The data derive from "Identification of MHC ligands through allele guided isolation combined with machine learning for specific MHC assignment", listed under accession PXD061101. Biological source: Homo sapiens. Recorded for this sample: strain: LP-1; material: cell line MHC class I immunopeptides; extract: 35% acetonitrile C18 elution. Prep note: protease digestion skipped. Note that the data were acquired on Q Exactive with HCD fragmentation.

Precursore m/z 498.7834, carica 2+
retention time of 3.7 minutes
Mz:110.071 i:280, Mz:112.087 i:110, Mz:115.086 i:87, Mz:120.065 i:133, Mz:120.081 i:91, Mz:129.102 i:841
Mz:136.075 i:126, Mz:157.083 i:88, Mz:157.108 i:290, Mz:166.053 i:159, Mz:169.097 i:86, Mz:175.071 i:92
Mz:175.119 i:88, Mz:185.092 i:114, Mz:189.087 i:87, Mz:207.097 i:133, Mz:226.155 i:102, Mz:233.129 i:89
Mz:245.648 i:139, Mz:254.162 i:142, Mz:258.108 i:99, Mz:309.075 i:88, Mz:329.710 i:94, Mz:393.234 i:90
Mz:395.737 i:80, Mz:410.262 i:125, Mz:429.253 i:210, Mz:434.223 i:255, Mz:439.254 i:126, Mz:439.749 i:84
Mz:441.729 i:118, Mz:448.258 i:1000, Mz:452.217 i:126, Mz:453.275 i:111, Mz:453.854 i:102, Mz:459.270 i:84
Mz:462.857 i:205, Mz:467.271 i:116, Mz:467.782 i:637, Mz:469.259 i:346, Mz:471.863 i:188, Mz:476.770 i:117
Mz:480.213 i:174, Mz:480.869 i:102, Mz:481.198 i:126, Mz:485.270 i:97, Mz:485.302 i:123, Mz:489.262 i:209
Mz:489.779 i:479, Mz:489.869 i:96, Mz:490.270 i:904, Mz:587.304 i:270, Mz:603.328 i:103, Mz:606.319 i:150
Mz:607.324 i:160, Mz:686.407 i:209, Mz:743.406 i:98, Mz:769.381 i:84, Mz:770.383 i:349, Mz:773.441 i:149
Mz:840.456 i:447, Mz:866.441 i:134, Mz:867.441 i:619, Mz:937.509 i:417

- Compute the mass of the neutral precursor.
  The m/z less the proton mass (1.00728), all multiplied by 2, is 995.552 Da.

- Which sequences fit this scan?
    RPRPPVSST [firm, 98%]

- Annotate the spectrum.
  120.065 -> y1, 207.097 -> y2, 587.304 -> y6, 743.406 -> y7, 840.456 -> y8, 254.162 -> b2, 410.262 -> b3, 395.737 -> b7++, 439.254 -> b8++, 189.087 -> y2-H2O, 393.234 -> b3-NH3, 245.648 -> b4-NH3++, 686.407 -> b6-NH3, 773.441 -> b7-NH3, 489.779 -> prec-H2O++, 490.270 -> prec-NH3++, 112.087 -> imm(R-NH3)

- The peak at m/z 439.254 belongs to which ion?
  Ion: b8++. m/z: 439.254. Corresponds to the first 8 residues (RPRPPVSS), charge 2+.